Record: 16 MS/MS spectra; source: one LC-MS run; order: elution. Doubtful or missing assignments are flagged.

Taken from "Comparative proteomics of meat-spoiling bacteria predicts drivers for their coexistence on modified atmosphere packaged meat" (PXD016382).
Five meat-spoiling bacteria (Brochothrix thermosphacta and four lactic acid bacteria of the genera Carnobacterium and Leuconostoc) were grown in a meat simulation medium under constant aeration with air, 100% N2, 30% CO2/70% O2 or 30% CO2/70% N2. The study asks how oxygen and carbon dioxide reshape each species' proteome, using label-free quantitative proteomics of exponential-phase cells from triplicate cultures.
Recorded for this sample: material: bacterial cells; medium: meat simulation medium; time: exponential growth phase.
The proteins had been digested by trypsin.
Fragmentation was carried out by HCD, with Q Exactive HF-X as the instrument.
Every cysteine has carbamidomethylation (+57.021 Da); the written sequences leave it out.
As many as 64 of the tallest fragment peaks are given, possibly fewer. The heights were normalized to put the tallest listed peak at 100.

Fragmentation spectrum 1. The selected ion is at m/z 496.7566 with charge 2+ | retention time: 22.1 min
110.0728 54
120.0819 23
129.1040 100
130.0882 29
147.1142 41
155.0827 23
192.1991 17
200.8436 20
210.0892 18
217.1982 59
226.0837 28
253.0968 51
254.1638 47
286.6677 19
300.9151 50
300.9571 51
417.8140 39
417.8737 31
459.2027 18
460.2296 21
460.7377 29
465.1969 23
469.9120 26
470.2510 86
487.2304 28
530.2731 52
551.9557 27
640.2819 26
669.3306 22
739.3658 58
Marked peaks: none
Putative peptide: none found

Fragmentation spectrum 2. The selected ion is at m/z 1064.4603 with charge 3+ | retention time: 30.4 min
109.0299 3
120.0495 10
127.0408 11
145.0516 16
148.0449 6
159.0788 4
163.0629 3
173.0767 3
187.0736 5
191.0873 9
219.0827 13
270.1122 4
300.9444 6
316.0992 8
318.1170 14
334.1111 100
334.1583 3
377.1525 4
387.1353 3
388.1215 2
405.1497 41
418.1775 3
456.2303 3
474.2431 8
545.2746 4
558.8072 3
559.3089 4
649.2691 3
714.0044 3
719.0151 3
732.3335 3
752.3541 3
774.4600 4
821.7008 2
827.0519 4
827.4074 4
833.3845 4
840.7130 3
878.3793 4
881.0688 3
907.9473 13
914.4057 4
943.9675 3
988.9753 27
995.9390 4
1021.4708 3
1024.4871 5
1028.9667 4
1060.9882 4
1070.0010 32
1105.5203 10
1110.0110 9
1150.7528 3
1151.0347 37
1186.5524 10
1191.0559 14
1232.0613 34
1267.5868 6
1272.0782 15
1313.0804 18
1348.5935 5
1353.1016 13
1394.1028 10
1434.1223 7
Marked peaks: none
Putative peptide: no peptide assigned

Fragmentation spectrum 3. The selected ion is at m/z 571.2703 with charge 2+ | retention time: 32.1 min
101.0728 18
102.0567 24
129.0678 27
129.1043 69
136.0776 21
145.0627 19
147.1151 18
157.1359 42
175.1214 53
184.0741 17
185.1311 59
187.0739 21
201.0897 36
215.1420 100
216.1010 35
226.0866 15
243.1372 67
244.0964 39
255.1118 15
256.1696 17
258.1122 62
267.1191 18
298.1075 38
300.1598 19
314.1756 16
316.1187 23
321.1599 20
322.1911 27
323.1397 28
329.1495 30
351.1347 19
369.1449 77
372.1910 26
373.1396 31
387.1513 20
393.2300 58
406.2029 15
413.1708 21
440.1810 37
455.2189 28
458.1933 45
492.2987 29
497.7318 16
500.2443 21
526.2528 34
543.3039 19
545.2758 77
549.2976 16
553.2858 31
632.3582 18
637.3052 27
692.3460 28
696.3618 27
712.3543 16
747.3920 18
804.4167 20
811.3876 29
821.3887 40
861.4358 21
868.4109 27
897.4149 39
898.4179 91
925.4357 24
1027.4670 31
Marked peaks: none
Putative peptide: no reliable match

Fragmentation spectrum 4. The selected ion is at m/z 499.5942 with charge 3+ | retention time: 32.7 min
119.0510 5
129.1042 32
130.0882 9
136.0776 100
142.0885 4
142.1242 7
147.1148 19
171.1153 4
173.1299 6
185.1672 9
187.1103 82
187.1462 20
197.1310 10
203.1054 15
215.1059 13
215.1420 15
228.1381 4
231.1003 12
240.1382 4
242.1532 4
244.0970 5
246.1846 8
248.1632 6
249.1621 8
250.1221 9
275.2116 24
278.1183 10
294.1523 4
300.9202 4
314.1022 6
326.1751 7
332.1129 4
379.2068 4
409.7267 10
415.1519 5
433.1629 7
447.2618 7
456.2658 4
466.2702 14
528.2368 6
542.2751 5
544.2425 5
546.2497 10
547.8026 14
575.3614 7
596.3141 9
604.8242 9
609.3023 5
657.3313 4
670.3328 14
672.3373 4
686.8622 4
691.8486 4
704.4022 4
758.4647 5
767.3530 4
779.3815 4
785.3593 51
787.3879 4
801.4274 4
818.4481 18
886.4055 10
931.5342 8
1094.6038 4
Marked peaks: none
Putative peptide: not identified

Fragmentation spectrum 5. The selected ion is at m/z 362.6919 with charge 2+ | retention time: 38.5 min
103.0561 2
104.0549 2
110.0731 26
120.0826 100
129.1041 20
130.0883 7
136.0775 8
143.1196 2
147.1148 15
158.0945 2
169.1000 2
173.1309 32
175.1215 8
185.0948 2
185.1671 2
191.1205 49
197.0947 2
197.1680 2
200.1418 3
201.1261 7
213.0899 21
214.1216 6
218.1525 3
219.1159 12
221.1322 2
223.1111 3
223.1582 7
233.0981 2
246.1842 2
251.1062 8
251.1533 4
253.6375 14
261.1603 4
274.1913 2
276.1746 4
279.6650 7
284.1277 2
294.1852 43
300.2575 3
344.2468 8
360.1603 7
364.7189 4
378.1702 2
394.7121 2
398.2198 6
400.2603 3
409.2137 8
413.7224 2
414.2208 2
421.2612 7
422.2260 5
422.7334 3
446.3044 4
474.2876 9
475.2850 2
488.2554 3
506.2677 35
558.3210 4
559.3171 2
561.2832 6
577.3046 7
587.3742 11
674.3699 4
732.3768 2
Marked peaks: none
Putative peptide: not identified

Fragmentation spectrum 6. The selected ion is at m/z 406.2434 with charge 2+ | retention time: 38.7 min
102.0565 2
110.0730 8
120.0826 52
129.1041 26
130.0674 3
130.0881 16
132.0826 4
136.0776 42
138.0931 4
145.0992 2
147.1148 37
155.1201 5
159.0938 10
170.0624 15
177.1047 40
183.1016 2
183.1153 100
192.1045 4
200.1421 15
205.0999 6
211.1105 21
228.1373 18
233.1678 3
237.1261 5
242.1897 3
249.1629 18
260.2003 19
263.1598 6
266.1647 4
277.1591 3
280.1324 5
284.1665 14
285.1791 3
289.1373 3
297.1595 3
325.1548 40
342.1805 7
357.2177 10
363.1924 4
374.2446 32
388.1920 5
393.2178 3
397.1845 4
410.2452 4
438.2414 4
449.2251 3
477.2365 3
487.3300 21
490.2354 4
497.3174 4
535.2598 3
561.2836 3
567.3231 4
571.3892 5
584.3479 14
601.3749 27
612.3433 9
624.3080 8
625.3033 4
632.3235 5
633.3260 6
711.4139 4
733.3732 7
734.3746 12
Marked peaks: none
Putative peptide: none found

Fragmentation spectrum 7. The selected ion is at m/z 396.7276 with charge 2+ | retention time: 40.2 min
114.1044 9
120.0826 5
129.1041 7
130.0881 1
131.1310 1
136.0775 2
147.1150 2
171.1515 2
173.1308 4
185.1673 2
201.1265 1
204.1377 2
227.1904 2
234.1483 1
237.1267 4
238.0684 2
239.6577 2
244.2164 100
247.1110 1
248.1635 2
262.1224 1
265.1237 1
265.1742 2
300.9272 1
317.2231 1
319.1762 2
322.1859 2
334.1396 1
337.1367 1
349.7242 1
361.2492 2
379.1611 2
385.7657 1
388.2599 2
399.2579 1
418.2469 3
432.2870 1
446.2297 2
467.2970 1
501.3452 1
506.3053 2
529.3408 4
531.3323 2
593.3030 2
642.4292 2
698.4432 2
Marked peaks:
120.0826 → imm(F)
262.1224 → b3+
319.1762 → y3+
418.2469 → y4+
531.3323 → y5+
Putative peptide: GGFLVGSR (confidence 35%)

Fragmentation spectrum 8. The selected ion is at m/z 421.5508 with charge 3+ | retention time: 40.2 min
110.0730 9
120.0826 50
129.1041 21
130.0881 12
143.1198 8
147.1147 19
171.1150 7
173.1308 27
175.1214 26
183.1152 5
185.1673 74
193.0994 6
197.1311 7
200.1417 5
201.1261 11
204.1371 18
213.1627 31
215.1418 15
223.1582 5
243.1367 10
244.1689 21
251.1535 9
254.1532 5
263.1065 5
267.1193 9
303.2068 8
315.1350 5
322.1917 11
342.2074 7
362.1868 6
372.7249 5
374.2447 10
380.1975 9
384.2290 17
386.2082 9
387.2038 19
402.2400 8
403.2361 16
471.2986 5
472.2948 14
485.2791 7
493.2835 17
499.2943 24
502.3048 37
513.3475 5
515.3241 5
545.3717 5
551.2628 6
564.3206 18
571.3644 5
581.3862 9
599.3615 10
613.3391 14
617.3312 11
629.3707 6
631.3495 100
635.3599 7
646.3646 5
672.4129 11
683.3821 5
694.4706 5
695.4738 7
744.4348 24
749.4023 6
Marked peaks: none
Putative peptide: no confident match

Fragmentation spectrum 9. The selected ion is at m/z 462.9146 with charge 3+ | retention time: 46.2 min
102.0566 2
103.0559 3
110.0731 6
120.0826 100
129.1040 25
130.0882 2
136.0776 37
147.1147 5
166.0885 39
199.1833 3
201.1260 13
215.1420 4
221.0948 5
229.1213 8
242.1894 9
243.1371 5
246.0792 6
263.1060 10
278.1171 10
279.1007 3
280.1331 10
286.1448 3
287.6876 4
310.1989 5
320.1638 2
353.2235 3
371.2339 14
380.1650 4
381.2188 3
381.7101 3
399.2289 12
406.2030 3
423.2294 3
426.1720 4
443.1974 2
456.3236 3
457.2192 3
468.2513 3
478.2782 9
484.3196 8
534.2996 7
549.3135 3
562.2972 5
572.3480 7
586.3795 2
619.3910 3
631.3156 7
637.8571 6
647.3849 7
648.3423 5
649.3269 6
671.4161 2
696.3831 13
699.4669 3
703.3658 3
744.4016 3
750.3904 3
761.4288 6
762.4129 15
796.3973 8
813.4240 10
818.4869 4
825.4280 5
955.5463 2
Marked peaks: none
Putative peptide: no reliable match

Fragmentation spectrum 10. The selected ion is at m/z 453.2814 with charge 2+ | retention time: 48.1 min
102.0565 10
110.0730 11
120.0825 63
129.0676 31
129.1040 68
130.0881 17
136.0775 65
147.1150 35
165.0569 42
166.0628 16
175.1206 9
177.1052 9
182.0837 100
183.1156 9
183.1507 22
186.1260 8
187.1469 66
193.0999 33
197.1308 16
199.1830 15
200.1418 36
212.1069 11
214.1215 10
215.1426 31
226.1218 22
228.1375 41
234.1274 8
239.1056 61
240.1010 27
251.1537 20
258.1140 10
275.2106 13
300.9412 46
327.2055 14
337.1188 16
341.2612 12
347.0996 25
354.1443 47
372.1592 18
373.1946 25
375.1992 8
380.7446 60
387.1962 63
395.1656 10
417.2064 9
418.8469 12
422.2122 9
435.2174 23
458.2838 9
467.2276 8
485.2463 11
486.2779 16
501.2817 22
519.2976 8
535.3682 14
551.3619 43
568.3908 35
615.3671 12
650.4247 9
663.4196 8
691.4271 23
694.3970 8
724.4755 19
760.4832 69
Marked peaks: none
Putative peptide: no reliable match

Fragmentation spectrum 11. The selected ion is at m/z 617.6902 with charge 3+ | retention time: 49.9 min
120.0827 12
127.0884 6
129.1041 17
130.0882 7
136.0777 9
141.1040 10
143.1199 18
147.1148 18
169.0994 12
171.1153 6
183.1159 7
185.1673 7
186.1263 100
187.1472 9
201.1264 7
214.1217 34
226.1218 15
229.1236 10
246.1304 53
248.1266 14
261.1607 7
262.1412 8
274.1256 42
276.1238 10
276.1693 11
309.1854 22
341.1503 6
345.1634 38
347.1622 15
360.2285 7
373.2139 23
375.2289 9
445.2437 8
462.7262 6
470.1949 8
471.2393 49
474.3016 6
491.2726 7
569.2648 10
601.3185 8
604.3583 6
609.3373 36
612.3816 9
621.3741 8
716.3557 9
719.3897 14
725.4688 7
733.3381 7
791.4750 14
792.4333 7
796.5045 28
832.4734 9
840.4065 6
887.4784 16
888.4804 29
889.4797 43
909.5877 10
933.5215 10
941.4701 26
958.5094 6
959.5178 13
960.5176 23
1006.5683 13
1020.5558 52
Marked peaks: none
Putative peptide: not identified

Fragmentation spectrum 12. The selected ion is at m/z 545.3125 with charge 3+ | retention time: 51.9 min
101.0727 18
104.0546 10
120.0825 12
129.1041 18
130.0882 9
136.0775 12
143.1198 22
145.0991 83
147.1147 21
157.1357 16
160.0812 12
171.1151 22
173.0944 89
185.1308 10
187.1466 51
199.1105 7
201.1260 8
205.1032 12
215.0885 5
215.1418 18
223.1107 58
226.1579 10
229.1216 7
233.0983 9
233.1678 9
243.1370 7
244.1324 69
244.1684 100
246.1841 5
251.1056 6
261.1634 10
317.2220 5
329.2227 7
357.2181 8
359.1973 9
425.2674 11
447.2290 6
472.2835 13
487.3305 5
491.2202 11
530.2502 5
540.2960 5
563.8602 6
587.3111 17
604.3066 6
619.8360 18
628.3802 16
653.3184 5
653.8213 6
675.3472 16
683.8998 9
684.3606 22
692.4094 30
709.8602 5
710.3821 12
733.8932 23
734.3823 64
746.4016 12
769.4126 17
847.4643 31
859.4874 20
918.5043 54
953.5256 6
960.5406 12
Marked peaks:
101.0727 → imm(Q)
129.1041 → y1-H2O+
130.0882 → y1-NH3+
136.0775 → imm(Y)
147.1147 → y1+
223.1107 → a2+
244.1684 → y5++
246.1841 → y2+
251.1056 → b2+
317.2220 → y3+
487.3305 → y5+
563.8602 → y11++
628.3802 → y12++
683.8998 → y13-NH3++
692.4094 → y13++
Putative peptide: SYQEAVRDVVGIAVK (confidence 85%)
Likely also present: TAALFDIDPK (2+, m/z 545.80): b2+ 173.0944, b3+ 244.1324, b4+ 357.2181, y3+ 359.1973, y4+ 472.2835, y5+ 587.3111, y6+ 734.3823, y7+ 847.4643, y8+ 918.5043

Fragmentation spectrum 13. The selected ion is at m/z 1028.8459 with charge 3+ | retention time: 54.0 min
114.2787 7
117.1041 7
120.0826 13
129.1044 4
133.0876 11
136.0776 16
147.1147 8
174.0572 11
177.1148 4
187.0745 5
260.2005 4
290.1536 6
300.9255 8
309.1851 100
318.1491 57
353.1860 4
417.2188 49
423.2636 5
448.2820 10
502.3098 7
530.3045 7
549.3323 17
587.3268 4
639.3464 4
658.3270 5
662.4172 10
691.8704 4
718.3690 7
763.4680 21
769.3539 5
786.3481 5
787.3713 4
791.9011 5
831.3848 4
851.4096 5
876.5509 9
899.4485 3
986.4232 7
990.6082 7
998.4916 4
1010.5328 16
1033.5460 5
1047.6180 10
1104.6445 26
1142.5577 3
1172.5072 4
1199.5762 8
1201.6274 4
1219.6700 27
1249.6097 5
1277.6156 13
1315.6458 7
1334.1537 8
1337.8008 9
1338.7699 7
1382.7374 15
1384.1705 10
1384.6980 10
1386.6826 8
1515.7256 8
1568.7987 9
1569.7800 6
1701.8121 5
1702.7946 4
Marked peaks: none
Putative peptide: no peptide assigned

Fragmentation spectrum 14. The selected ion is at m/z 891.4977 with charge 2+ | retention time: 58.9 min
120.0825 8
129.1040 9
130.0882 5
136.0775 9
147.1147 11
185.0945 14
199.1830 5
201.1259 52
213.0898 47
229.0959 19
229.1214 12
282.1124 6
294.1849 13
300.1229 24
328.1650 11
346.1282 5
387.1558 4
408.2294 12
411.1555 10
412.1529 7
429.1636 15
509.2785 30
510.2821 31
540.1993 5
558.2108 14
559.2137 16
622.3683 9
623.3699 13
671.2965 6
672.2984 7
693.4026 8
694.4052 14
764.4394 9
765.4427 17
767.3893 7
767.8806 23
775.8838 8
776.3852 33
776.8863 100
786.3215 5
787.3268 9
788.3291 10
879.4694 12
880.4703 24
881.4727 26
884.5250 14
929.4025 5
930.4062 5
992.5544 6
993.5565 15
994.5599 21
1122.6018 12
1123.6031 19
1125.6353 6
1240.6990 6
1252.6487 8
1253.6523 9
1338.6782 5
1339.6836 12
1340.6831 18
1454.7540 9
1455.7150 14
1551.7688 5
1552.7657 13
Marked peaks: none
Putative peptide: no peptide assigned

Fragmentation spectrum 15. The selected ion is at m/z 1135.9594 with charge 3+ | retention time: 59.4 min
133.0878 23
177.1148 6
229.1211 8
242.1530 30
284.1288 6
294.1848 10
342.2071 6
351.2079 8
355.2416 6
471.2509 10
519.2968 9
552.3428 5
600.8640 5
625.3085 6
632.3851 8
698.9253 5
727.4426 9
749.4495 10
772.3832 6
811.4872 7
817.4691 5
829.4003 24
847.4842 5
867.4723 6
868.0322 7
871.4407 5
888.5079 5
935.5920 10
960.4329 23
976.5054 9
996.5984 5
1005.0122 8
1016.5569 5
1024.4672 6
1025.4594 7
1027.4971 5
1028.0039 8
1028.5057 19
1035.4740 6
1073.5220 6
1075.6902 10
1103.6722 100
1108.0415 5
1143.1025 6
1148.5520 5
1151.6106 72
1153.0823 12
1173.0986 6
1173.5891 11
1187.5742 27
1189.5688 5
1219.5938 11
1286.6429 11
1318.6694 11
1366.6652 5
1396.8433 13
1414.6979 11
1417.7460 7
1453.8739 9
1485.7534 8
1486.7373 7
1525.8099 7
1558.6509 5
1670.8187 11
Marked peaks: none
Putative peptide: unknown

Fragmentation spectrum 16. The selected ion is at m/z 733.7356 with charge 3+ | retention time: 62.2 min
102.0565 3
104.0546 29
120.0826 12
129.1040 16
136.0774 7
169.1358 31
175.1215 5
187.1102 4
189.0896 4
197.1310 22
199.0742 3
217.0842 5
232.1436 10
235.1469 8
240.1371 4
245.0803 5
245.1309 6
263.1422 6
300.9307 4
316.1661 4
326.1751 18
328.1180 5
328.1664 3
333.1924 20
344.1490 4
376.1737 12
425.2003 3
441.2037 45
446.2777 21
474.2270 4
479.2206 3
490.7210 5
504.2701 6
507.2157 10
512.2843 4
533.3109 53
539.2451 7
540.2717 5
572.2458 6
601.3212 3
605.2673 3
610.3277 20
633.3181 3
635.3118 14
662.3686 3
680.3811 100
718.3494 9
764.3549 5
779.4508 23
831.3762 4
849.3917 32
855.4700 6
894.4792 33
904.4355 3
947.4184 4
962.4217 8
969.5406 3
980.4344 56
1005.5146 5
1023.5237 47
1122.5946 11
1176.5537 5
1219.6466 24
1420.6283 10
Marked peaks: none
Putative peptide: unknown